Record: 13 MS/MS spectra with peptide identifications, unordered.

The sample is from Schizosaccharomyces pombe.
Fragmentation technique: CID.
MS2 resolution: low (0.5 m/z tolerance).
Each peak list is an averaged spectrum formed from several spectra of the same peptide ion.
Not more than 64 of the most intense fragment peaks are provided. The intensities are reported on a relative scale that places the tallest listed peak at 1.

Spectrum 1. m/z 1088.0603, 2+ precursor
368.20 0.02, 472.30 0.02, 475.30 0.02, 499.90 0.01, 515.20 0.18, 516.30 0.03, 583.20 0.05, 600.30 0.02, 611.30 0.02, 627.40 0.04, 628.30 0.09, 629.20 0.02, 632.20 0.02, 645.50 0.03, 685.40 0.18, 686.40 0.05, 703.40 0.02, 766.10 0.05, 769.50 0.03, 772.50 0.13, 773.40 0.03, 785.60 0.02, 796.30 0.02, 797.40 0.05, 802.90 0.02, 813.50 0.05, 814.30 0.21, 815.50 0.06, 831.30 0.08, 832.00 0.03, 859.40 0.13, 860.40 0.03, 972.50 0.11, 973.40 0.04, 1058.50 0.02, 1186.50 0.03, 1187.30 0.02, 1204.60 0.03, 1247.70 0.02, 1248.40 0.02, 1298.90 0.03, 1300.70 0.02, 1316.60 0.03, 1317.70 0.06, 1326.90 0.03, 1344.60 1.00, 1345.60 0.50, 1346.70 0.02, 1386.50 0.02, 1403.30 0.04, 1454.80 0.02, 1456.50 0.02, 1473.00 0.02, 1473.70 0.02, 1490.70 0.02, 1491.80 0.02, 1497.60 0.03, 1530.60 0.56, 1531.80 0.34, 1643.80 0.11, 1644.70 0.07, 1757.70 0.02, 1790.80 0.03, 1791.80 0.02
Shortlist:
1. QAANFIWPFQLSSPLGGWR - 0.99
Ions assigned:
| m/z | ion |
|---|---|
| 475.30 | y4 |
| 515.20 | b5-NH3 |
| 516.30 | b5-NH3 13C |
| 627.40 | b6-H2O |
| 628.30 | b6-NH3 |
| 629.20 | b6-NH3 13C |
| 645.50 | b6 |
| 685.40 | y6 |
| 686.40 | y6 13C |
| 766.10 | y13++ |
| 772.50 | y7 |
| 773.40 | y7 13C |
| 814.30 | b7-NH3 |
| 831.30 | b7 |
| 859.40 | y8 |
| 860.40 | y8 13C |
| 972.50 | y9 |
| 973.40 | y9 13C |
| 1058.50 | b9-NH3 |
| 1186.50 | b10-NH3 |
| 1187.30 | b10-NH3 13C |
| 1316.60 | b11 |
| 1344.60 | y12 |
| 1345.60 | y12 13C |
| 1473.70 | b13-NH3 |
| 1490.70 | b13 |
| 1491.80 | b13 13C |
| 1530.60 | y13 |
| 1643.80 | y14 |
| 1644.70 | y14 13C |
| 1790.80 | y15 |
| 1791.80 | y15 13C |

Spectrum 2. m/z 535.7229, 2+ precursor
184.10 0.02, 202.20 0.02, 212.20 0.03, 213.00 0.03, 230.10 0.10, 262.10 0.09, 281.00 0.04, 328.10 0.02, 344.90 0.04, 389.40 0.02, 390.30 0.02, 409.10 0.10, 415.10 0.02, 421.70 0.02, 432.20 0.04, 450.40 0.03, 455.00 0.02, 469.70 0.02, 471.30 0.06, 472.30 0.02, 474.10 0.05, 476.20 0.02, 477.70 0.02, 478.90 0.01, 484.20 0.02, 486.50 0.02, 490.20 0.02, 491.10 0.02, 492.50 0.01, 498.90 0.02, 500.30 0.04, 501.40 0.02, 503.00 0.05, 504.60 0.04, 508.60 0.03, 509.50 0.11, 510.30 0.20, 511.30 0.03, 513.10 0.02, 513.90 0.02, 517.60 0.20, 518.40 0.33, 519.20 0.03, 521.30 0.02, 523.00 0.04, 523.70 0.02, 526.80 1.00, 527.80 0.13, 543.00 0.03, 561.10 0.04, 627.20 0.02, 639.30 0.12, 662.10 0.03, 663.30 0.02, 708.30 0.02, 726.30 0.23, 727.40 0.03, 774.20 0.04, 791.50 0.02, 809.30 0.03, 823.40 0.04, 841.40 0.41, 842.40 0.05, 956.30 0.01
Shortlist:
1. NDDSETFSR - 0.99
Ions assigned:
| m/z | ion |
|---|---|
| 212.20 | b2-H2O |
| 230.10 | b2 |
| 262.10 | y2 |
| 344.90 | b3 |
| 409.10 | y3 |
| 432.20 | b4 |
| 510.30 | y4 |
| 511.30 | y4 13C |
| 526.80 | prec-H2O++ |
| 543.00 | b5-H2O |
| 561.10 | b5 |
| 639.30 | y5 |
| 662.10 | b6 |
| 726.30 | y6 |
| 727.40 | y6 13C |
| 809.30 | b7 |
| 823.40 | y7-H2O |
| 841.40 | y7 |
| 842.40 | y7 13C |

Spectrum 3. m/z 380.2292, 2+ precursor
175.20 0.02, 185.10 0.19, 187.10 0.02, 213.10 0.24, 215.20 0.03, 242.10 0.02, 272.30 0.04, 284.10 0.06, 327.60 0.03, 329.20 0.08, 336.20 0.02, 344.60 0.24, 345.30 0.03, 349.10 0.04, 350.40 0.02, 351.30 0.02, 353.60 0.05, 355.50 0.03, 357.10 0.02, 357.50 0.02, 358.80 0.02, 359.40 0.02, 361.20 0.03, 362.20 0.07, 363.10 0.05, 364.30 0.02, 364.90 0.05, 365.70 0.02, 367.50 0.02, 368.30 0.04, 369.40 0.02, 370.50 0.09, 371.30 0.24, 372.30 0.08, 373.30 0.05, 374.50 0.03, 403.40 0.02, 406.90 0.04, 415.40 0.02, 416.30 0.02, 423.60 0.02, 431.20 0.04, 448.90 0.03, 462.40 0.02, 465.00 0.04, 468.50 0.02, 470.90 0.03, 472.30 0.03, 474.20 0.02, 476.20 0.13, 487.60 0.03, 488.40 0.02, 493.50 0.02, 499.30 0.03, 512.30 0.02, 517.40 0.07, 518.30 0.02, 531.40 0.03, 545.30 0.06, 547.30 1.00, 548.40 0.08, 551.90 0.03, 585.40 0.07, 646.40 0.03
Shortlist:
1. IVAFGPR - 0.99
Ions assigned:
| m/z | ion |
|---|---|
| 175.20 | y1 |
| 185.10 | a2 |
| 213.10 | b2 |
| 284.10 | b3 |
| 329.20 | y3 |
| 371.30 | prec-H2O++ |
| 431.20 | b4 |
| 476.20 | y4 |
| 547.30 | y5 |
| 548.40 | y5 13C |
| 585.40 | b6 |
| 646.40 | y6 |

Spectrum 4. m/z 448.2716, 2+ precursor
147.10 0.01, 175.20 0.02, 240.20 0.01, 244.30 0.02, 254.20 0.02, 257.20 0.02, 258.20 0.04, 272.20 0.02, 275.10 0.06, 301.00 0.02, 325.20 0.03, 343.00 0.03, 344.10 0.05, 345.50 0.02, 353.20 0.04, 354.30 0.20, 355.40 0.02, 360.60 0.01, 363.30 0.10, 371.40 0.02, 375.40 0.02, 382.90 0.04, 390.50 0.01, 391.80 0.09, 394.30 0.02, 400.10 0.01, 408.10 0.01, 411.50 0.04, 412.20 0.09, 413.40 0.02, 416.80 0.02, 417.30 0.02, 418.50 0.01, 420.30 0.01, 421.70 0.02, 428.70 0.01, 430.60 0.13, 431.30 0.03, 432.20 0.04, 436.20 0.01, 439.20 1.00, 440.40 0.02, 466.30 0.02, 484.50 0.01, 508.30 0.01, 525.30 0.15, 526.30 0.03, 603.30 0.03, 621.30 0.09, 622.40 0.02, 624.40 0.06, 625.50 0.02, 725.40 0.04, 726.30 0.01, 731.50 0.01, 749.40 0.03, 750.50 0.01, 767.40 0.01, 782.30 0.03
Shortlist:
1. LGTVIHQK - 0.99
Ions assigned:
| m/z | ion |
|---|---|
| 258.20 | y2-NH3 |
| 272.20 | b3 |
| 275.10 | y2 |
| 353.20 | b4-H2O |
| 354.30 | y6-H2O++ |
| 363.30 | y6++ |
| 391.80 | y7++ |
| 412.20 | y3 |
| 413.40 | y3 13C |
| 439.20 | prec-H2O++ |
| 466.30 | b5-H2O |
| 525.30 | y4 |
| 526.30 | y4 13C |
| 603.30 | b6-H2O |
| 621.30 | b6 |
| 622.40 | b6 13C |
| 624.40 | y5 |
| 625.50 | y5 13C |
| 725.40 | y6 |
| 726.30 | y6 13C |
| 749.40 | b7 |
| 750.50 | b7 13C |

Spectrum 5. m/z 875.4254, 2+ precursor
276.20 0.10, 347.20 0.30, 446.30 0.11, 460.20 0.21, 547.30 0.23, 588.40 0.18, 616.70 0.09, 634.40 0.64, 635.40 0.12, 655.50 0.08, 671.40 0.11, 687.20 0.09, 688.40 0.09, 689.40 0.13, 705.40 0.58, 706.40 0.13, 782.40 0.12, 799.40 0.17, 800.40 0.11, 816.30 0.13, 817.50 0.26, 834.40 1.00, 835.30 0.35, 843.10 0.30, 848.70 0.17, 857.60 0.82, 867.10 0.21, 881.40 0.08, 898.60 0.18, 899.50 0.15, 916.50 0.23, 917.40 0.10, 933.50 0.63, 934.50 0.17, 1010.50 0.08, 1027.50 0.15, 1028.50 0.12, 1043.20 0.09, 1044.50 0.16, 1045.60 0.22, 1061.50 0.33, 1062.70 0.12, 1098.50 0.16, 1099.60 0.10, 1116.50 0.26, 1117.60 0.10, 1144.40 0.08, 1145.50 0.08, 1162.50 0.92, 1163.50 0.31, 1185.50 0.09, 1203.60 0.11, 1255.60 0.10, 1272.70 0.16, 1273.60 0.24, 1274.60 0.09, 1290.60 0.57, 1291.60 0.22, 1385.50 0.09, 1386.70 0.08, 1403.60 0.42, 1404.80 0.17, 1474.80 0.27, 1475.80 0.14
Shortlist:
1. M[Oxidation]QALQTQVEASTNNAK - 0.99
Ions assigned:
| m/z | ion |
|---|---|
| 276.20 | b2 |
| 347.20 | b3 |
| 446.30 | y4 |
| 460.20 | b4 |
| 547.30 | y5 |
| 588.40 | b5 |
| 634.40 | y6 |
| 635.40 | y6 13C |
| 671.40 | b6-H2O |
| 689.40 | b6 |
| 705.40 | y7 |
| 706.40 | y7 13C |
| 799.40 | b7-H2O |
| 817.50 | b7 |
| 834.40 | y8 |
| 835.30 | y8 13C |
| 898.60 | b8-H2O |
| 916.50 | b8 |
| 917.40 | b8 13C |
| 933.50 | y9 |
| 934.50 | y9 13C |
| 1027.50 | b9-H2O |
| 1044.50 | y10-NH3 |
| 1045.60 | b9 |
| 1061.50 | y10 |
| 1062.70 | y10 13C |
| 1098.50 | b10-H2O |
| 1099.60 | b10-H2O 13C |
| 1116.50 | b10 |
| 1117.60 | b10 13C |
| 1162.50 | y11 |
| 1163.50 | y11 13C |
| 1185.50 | b11-H2O |
| 1203.60 | b11 |
| 1272.70 | y12-H2O |
| 1273.60 | y12-NH3 |
| 1274.60 | y12-NH3 13C |
| 1290.60 | y12 |
| 1291.60 | y12 13C |
| 1403.60 | y13 |
| 1474.80 | y14 |
| 1475.80 | y14 13C |

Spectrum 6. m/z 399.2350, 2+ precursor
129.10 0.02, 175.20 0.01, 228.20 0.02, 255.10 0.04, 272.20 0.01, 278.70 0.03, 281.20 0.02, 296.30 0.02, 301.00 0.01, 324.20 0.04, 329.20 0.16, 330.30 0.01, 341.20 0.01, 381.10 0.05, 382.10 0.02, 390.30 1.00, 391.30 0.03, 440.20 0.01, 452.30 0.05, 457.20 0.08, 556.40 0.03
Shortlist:
1. QLVQGPR - 0.99
Ions assigned:
| m/z | ion |
|---|---|
| 255.10 | y2-NH3 |
| 272.20 | y2 |
| 278.70 | y5++ |
| 324.20 | b3-NH3 |
| 329.20 | y3 |
| 390.30 | prec-H2O++ |
| 452.30 | b4-NH3 |
| 457.20 | y4 |
| 556.40 | y5 |

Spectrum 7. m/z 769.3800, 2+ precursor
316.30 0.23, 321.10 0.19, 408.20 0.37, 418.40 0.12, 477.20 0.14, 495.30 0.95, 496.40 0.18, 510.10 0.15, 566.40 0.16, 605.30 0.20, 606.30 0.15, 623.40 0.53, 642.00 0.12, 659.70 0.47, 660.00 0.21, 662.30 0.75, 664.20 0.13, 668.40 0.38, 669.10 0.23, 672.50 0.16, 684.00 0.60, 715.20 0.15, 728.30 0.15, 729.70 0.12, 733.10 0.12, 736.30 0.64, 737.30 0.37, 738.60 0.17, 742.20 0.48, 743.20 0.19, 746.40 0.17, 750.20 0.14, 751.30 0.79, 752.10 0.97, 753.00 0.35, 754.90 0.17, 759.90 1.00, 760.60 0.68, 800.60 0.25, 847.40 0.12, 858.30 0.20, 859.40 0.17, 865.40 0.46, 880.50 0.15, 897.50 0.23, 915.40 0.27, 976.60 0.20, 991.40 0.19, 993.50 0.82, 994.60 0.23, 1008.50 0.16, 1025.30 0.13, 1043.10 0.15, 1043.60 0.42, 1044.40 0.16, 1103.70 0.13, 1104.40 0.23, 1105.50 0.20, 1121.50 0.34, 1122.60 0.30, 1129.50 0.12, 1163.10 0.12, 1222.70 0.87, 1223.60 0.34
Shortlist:
1. MALTQQELQSSSSK - 0.99
Ions assigned:
| m/z | ion |
|---|---|
| 316.30 | b3 |
| 321.10 | y3 |
| 408.20 | y4 |
| 477.20 | y5-H2O |
| 495.30 | y5 |
| 496.40 | y5 13C |
| 605.30 | y6-H2O |
| 623.40 | y6 |
| 668.40 | y12++ |
| 736.30 | y7 |
| 737.30 | y7 13C |
| 760.60 | prec-H2O++ |
| 847.40 | y8-H2O |
| 865.40 | y8 |
| 897.50 | b8-H2O |
| 915.40 | b8 |
| 993.50 | y9 |
| 994.60 | y9 13C |
| 1043.60 | b9 |
| 1044.40 | b9 13C |
| 1121.50 | y10 |
| 1122.60 | y10 13C |
| 1222.70 | y11 |
| 1223.60 | y11 13C |

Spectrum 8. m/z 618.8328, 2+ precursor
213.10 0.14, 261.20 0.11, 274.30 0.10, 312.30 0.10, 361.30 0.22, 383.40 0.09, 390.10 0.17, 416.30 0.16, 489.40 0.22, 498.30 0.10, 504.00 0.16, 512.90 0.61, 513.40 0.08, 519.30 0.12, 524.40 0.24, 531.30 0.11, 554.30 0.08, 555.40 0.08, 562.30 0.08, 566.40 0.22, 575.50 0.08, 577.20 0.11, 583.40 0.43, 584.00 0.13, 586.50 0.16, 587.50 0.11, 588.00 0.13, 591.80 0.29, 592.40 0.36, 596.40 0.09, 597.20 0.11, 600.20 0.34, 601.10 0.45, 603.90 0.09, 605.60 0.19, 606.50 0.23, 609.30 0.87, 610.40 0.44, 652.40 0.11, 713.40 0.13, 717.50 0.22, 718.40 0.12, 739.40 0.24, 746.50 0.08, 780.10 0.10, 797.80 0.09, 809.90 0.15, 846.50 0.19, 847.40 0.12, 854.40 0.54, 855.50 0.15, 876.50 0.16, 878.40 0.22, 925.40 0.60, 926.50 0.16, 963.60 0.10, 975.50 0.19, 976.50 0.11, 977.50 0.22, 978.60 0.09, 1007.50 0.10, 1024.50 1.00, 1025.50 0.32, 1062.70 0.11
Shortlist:
1. IVVADSQYSVR - 0.99
Ions assigned:
| m/z | ion |
|---|---|
| 213.10 | b2 |
| 274.30 | y2 |
| 312.30 | b3 |
| 361.30 | y3 |
| 383.40 | b4 |
| 498.30 | b5 |
| 512.90 | y9++ |
| 524.40 | y4 |
| 562.30 | y10++ |
| 652.40 | y5 |
| 713.40 | b7 |
| 739.40 | y6 |
| 854.40 | y7 |
| 855.50 | y7 13C |
| 876.50 | b8 |
| 925.40 | y8 |
| 926.50 | y8 13C |
| 963.60 | b9 |
| 1007.50 | y9-NH3 |
| 1024.50 | y9 |
| 1025.50 | y9 13C |
| 1062.70 | b10 |

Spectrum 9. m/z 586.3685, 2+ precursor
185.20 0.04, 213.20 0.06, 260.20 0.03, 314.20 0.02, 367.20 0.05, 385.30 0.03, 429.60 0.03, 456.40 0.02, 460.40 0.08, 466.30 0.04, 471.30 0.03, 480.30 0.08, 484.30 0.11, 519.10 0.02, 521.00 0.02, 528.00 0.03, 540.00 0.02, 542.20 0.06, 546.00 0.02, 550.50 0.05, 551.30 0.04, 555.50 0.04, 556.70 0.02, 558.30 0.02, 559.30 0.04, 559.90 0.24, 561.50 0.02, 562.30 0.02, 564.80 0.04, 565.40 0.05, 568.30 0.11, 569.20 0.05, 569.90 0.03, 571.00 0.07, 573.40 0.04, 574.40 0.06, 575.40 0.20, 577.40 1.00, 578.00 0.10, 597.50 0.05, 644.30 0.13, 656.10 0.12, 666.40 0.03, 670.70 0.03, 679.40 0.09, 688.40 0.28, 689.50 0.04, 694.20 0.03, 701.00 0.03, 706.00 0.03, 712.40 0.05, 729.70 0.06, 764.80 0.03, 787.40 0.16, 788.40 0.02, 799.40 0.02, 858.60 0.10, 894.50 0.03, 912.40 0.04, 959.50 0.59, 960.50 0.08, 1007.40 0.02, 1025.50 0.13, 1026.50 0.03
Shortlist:
1. IVTAVLDSIIK - 0.99
Ions assigned:
| m/z | ion |
|---|---|
| 185.20 | a2 |
| 213.20 | b2 |
| 260.20 | y2 |
| 314.20 | b3 |
| 367.20 | b4-H2O |
| 385.30 | b4 |
| 460.40 | y4 |
| 466.30 | b5-H2O |
| 484.30 | b5 |
| 558.30 | y5-NH3 |
| 575.40 | y5 |
| 577.40 | prec-H2O++ |
| 597.50 | b6 |
| 688.40 | y6 |
| 689.50 | y6 13C |
| 712.40 | b7 |
| 787.40 | y7 |
| 788.40 | y7 13C |
| 799.40 | b8 |
| 858.60 | y8 |
| 894.50 | b9-H2O |
| 912.40 | b9 |
| 959.50 | y9 |
| 960.50 | y9 13C |
| 1025.50 | b10 |
| 1026.50 | b10 13C |

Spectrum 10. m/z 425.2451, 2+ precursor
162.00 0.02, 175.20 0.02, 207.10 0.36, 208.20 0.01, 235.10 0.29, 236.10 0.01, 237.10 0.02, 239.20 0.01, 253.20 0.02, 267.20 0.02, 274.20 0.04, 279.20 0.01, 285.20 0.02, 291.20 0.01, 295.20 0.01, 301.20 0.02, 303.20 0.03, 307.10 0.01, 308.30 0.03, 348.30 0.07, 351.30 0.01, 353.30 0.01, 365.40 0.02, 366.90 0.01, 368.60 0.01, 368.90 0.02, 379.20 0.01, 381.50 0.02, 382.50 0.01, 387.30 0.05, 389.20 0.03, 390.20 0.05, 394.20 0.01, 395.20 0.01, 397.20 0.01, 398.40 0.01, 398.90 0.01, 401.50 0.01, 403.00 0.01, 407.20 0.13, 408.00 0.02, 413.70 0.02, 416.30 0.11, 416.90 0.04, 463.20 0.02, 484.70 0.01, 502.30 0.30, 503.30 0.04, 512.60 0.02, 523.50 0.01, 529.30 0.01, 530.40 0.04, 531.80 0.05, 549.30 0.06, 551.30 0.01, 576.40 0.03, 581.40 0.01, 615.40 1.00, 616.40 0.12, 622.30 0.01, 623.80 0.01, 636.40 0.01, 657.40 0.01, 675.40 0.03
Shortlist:
1. SFIDLVR - 0.99
Ions assigned:
| m/z | ion |
|---|---|
| 175.20 | y1 |
| 207.10 | a2 |
| 235.10 | b2 |
| 274.20 | y2 |
| 308.30 | y5++ |
| 348.30 | b3 |
| 387.30 | y3 |
| 416.30 | prec-H2O++ |
| 463.20 | b4 |
| 502.30 | y4 |
| 503.30 | y4 13C |
| 576.40 | b5 |
| 615.40 | y5 |
| 616.40 | y5 13C |
| 675.40 | b6 |

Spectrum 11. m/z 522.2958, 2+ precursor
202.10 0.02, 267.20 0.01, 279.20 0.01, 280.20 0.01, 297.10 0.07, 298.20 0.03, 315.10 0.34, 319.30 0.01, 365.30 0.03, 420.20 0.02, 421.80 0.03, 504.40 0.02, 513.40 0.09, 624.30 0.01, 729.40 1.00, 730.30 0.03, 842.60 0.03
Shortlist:
1. NSIPIVTSGR - 0.90
Ions assigned:
| m/z | ion |
|---|---|
| 202.10 | b2 |
| 297.10 | b3-H2O |
| 315.10 | b3 |
| 365.30 | y7++ |
| 420.20 | y4 |
| 421.80 | y8++ |
| 513.40 | prec-H2O++ |
| 624.30 | b6 |
| 729.40 | y7 |
| 730.30 | y7 13C |
| 842.60 | y8 |

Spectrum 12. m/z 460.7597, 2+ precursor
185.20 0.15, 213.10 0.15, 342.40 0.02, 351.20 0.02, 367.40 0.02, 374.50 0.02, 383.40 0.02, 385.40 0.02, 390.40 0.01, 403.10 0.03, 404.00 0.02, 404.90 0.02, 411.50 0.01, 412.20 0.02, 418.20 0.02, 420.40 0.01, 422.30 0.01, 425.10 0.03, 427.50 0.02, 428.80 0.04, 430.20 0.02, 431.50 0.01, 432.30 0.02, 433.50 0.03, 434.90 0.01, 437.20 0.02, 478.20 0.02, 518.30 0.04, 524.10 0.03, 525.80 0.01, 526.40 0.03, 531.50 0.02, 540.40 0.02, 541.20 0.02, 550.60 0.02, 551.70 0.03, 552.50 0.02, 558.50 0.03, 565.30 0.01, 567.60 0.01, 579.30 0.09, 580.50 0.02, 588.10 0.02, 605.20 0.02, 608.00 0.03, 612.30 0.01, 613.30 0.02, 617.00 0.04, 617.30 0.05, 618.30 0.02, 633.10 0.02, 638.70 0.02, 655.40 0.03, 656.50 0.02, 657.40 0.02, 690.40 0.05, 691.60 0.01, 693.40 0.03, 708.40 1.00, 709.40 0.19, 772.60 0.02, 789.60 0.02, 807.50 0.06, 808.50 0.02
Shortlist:
1. IVETMVTK - 0.98
Ions assigned:
| m/z | ion |
|---|---|
| 185.20 | a2 |
| 213.10 | b2 |
| 425.10 | b4-H2O |
| 478.20 | y4 |
| 579.30 | y5 |
| 655.40 | b6-H2O |
| 690.40 | y6-H2O |
| 691.60 | y6-H2O 13C |
| 708.40 | y6 |
| 709.40 | y6 13C |
| 807.50 | y7 |
| 808.50 | y7 13C |

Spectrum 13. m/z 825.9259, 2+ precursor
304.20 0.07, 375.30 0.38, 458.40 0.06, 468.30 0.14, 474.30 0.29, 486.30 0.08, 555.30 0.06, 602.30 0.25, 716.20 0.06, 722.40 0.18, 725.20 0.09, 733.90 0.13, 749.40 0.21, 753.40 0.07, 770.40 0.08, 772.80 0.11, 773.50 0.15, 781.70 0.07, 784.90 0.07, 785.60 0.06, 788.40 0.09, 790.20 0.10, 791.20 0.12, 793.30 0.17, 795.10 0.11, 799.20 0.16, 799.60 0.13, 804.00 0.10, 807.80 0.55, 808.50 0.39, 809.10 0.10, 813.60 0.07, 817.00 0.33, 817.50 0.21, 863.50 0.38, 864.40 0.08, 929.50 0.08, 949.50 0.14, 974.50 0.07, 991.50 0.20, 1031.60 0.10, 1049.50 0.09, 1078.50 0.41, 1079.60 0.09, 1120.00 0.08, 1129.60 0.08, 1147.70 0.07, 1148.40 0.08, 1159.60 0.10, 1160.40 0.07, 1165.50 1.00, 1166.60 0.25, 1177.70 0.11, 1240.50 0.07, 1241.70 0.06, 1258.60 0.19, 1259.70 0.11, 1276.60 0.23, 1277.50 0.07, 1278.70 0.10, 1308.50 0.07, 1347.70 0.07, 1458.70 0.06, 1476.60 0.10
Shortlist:
1. LATSISSQNFQVAER - 0.99
Ions assigned:
| m/z | ion |
|---|---|
| 304.20 | y2 |
| 375.30 | y3 |
| 458.40 | a5 |
| 468.30 | b5-H2O |
| 474.30 | y4 |
| 486.30 | b5 |
| 555.30 | b6-H2O |
| 602.30 | y5 |
| 733.90 | y13++ |
| 749.40 | y6 |
| 770.40 | b8-H2O |
| 788.40 | b8 |
| 817.00 | prec-H2O++ |
| 863.50 | y7 |
| 864.40 | y7 13C |
| 974.50 | y8-NH3 |
| 991.50 | y8 |
| 1031.60 | b10-H2O |
| 1049.50 | b10 |
| 1078.50 | y9 |
| 1079.60 | y9 13C |
| 1147.70 | y10-H2O |
| 1159.60 | b11-H2O |
| 1160.40 | b11-H2O 13C |
| 1165.50 | y10 |
| 1166.60 | y10 13C |
| 1177.70 | b11 |
| 1258.60 | b12-H2O |
| 1259.70 | b12-H2O 13C |
| 1276.60 | b12 |
| 1277.50 | b12 13C |
| 1278.70 | y11 |
| 1458.70 | b14-H2O |
| 1476.60 | b14 |